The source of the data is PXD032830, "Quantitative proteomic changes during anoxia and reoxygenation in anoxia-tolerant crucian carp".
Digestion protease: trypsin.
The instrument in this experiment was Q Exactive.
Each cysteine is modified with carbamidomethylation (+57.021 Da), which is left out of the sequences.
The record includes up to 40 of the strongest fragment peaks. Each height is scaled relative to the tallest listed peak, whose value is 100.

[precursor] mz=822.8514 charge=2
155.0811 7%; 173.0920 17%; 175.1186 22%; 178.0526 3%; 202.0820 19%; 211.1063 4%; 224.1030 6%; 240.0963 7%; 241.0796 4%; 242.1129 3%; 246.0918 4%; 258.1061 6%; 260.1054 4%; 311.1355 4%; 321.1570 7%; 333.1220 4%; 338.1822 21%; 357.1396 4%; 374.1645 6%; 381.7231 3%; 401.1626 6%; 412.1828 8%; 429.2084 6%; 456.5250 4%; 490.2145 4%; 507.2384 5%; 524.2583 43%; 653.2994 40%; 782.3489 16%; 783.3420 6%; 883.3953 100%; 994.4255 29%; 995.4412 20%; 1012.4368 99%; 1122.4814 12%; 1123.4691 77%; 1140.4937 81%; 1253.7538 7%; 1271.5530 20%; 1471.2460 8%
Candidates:
1. ATSNMQETEEWYR, 99%
Chemical formula: C69H101N19O26S; Calculated mass: 1643.6886 Da; Error: -0.2 ppm; Bonds covered: 10 of 12; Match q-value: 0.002; Neutral mass: 1643.688 Da; Residues the ladder does not order: A1-T2, S3-N4
Peak identities: b2-H2O 155.0811, b2 173.0920, y1 175.1186, internal SN 202.0820, internal QE-H2O 240.0963, b3-H2O 242.1129, internal NM 246.0918, internal QE 258.1061, internal MQ 260.1054, y2-NH3 321.1570, internal SNM 333.1220, y2 338.1822, b4-NH3 357.1396, b4 374.1645, y3-NH3 507.2384, y3 524.2583, y4 653.2994, y5 782.3489, y6 883.3953, y7-H2O 994.4255, y7 1012.4368, y8-H2O 1122.4814, y8-NH3 1123.4691, y8 1140.4937